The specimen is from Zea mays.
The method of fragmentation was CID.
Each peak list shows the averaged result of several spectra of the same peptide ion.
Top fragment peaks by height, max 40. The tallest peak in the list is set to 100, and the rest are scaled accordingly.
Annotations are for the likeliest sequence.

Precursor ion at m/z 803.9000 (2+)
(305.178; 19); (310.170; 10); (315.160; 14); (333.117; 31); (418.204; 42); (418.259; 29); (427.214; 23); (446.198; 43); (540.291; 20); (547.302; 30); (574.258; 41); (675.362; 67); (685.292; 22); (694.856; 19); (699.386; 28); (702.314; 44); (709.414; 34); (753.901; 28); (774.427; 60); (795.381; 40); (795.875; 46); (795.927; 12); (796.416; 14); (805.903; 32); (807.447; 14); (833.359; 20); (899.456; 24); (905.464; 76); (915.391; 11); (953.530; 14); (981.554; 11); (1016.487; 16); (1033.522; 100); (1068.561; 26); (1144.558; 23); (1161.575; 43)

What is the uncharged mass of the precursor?
Neutral mass: 1605.785 Da; formula: (m/z − 1.00728) × 2.

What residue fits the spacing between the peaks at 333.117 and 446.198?
Here the gap is 113.081, a match for leucine or isoleucine (L/I) with its residue mass of 113.084.

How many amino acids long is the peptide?
Residues: 14.

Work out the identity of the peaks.
y3 +ASK 305.18
y4 +L 418.26
y5 +E 547.30
y6 +Q 675.36
y7 +V 774.43
y8 +M 905.46
y9 +Q 1033.52
y10 +Q 1161.58
y12^2+ +NL 694.86
b3 +MSN 333.12
b4 +L 446.20
b5 +Q 574.26
b6 +Q 702.31
b7 +M 833.36
y9-NH3 1016.49
y10-NH3 1144.56
b6-NH3 685.29
b8-NH3 915.39
a4 418.20
parent-NH3^2+ 795.38
int(SNL) 315.16
parent-NH3^2+ M+1 795.88

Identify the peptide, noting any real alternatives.
MSNLQQMVQELASK
Confidence: 99%

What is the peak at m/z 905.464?
The ion observed at m/z 905.464 is y8. It represents the last 8 residues (MVQELASK), charge 1+.